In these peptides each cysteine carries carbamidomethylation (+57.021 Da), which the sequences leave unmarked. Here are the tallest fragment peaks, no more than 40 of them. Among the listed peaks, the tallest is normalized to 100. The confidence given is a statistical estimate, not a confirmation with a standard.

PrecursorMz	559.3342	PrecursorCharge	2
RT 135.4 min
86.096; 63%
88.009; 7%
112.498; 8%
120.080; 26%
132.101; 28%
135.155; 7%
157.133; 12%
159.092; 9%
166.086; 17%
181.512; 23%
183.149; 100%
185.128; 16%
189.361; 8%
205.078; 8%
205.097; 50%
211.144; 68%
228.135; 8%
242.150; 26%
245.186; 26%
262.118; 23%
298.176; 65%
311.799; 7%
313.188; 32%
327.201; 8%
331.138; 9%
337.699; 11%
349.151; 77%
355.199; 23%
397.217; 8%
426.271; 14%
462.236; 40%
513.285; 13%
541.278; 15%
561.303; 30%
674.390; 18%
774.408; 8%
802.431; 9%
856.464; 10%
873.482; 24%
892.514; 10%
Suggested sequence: FSNLVLQALL
Est. probability: 0.99
Mods: none; Chemical formula: C53H88N12O14; Calculated mass: 1116.6543 Da; Mass error: -0.4 ppm; Bond coverage: 6 of 9; Source protein: Vesicle-fusing ATPase (NSF, P46459); Position in protein: 618-627; Species: Homo sapiens; Cleavage: one end was not made by the enzyme; Residues the ladder does not order: F1-N3, Q7-A8
Interpreted peaks: y1 at 132.10; y2 at 245.19; b3 at 349.15; b4 at 462.24; b5 at 561.30; b6 at 674.39; b8 at 873.48; y4-H2O at 426.27; b3-H2O at 331.14; b8-NH3 at 856.46; internal LQA at 313.19; internal NLV at 327.20; imm L/I at 86.10; imm F at 120.08

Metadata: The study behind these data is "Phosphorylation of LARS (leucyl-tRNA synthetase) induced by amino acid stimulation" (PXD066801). The sample was taken from Homo sapiens. The sample: strain: HEK293T; material: cells; genotype: overexpression of FLAG-tagged LARS; extract: anti-FLAG affinity purification, in-gel digest of LARS band. Proteins were subjected to digestion with trypsin. Source instrument: Orbitrap Eclipse.